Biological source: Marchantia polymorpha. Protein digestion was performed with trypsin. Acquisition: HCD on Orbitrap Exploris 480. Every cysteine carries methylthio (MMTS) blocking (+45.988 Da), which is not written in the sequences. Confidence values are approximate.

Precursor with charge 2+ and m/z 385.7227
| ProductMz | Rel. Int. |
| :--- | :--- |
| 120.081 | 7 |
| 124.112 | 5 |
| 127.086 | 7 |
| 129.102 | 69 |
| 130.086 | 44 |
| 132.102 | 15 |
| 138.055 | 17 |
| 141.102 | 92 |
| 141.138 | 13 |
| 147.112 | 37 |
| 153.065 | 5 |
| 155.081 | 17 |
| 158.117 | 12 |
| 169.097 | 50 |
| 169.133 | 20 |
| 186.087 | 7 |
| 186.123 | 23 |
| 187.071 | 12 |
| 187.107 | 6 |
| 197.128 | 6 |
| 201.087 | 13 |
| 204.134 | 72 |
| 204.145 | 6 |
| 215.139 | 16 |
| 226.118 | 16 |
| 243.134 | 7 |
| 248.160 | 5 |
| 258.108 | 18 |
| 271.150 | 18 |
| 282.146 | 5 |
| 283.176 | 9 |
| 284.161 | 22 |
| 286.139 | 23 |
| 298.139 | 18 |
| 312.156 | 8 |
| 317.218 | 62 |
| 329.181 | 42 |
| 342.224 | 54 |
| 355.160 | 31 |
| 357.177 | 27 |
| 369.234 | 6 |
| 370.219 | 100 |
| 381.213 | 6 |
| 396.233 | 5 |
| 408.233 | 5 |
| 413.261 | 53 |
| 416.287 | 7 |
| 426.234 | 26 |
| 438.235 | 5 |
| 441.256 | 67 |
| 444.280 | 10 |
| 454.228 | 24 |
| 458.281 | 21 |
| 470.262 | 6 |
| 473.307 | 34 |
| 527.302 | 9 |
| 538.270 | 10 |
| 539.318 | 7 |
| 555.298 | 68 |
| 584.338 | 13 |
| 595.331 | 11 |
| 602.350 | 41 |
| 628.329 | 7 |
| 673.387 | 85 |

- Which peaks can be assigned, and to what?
  129.102 = y1-H2O, 130.086 = y1-NH3, 141.102 = a2, 147.112 = y1, 169.097 = b2, 186.123 = y2-H2O, 187.107 = y2-NH3, 204.134 = y2, 258.108 = int(AEG), 286.139 = int(EGV), 298.139 = b3, 317.218 = y3, 355.160 = b4, 357.177 = int(AEGV), 416.287 = y4, 426.234 = a5, 454.228 = b5, 473.307 = y5, 584.338 = y6-H2O, 602.350 = y6, 673.387 = y7

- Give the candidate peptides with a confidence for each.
  * PAEGVLGK (99%)

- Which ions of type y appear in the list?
  y1, y2, y3, y4, y5, y6 and y7.

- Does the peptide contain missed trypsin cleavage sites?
  Zero.

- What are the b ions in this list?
  b2, b3, b4 and b5.